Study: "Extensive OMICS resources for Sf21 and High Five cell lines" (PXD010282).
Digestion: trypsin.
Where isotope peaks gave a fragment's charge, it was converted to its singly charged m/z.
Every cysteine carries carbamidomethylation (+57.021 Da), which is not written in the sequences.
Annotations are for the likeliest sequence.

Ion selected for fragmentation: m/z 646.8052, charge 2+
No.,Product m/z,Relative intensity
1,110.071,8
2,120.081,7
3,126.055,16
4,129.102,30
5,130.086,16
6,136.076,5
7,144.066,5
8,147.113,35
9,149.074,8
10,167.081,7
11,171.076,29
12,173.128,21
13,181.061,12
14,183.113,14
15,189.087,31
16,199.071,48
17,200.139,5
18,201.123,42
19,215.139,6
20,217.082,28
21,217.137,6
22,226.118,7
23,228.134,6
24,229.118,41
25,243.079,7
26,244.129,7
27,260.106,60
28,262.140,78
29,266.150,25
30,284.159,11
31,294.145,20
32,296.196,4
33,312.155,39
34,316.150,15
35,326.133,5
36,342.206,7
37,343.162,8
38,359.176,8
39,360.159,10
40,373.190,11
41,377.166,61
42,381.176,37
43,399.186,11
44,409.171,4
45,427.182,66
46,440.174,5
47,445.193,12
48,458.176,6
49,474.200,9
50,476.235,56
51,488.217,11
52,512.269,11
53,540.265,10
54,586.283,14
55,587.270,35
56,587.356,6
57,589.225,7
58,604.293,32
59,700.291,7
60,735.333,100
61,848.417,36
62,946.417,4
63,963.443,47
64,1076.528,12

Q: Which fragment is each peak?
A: 129.102 = y1-H2O; 130.086 = y1-NH3; 147.113 = y1; 173.128 = int SL-CO; 183.113 = int SL-H2O; 189.087 = a2; 199.071 = b2-H2O; 200.139 = int QV-CO; 201.123 = int SL; 217.082 = b2; 228.134 = int QV; 229.118 = int LD; 244.129 = y2-H2O; 260.106 = int MQ; 262.140 = y2; 312.155 = b3-H2O; 316.150 = int SLD; 343.162 = int QVD; 359.176 = int MQV; 360.159 = int DIM; 373.190 = int IMQ; 377.166 = y3; 427.182 = b4-H2O; 445.193 = b4; 474.200 = int MQVD; 476.235 = y4; 488.217 = int DIMQ; 540.265 = b5-H2O; 586.283 = y5-H2O; 587.270 = y5-NH3; 604.293 = y5; 735.333 = y6; 848.417 = y7; 946.417 = y8-NH3; 963.443 = y8; 1076.528 = y9

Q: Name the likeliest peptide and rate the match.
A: ESLDIMQVDDK
Reliability: almost certain, 99%